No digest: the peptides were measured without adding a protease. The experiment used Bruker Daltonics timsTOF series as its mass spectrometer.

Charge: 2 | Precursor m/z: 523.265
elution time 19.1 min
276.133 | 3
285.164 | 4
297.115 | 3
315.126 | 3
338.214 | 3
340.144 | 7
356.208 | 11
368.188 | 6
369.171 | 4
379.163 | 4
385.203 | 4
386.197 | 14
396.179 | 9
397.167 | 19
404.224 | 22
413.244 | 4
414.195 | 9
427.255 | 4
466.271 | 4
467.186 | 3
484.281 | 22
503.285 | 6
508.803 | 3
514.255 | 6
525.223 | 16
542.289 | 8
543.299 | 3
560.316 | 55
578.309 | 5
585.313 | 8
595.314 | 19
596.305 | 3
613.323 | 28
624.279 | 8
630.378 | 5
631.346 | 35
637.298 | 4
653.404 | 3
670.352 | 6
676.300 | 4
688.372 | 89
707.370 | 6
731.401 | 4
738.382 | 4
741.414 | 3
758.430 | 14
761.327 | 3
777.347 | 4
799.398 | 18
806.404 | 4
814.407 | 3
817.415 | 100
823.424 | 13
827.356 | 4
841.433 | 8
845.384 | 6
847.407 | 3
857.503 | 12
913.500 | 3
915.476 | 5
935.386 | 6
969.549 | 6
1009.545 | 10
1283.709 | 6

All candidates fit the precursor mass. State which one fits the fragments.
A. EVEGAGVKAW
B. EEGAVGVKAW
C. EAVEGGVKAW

A = EVEGAGVKAW. b and y ions matched: 8 for A, 5 for B and 5 for C.

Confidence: firm, 99%
Fragment ions: 276.133 [y2] | 404.224 [y3] | 503.285 [y4] | 560.316 [y5] | 631.346 [y6] | 688.372 [y7] | 817.415 [y8] | 841.433 [b9] | 543.299 [y5-NH3] | 799.398 [y8-H2O] | 340.144 [b3-H2O] | 397.167 [b4-H2O] | 525.223 [b6-H2O] | 624.279 [b7-H2O] | 823.424 [b9-H2O] | 514.255 [precursor-H2O++] | 315.126 [int. EGAG]